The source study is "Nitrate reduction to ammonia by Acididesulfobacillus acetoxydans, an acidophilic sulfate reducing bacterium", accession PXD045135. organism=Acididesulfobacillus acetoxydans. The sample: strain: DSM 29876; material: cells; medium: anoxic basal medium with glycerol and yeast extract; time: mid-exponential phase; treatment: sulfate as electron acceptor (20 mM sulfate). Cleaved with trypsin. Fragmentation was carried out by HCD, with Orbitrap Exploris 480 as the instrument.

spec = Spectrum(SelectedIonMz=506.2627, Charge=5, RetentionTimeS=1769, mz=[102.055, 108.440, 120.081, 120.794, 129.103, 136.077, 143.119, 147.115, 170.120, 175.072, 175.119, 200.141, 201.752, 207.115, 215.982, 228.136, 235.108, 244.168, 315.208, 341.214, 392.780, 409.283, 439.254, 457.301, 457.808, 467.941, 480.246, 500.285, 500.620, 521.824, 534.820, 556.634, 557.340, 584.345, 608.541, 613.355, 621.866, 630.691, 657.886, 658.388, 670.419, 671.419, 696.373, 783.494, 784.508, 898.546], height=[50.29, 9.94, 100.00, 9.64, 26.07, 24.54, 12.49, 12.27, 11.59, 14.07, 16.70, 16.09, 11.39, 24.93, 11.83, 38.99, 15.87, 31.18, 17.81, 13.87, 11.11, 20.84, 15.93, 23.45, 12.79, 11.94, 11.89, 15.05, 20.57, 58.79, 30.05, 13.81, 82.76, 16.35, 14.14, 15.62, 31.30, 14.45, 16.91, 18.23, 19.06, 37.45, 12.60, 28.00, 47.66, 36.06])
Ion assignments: 175.12 y1+ | 392.78 y6++ | 457.30 y7++ | 521.82 y8++ | 557.34 y9++ | 621.87 y10++ | 235.11 b2+ | 613.36 y10-NH3++ | 207.12 a2+ | 102.06 imm E | 120.08 imm F | 136.08 imm Y
Candidate sequences:
* FSEYGKEISDEEAEELLKRVR (prob. 90%)
PTMs: none | Mass error: +6.7 ppm | Share of listed intensity explained: 41% | Bonds covered: 7 of 20 | Source protein: 2-isopropylmalate synthase 2 (DEACI_2848, A0A8S0VXX2) | Position in protein: 363-383 | Taxon: Acididesulfobacillus acetoxydans | Precursor neutral mass: 2526.277 Da | Order not fixed by the main ion series: F1-S2, E3-E11, L16-V20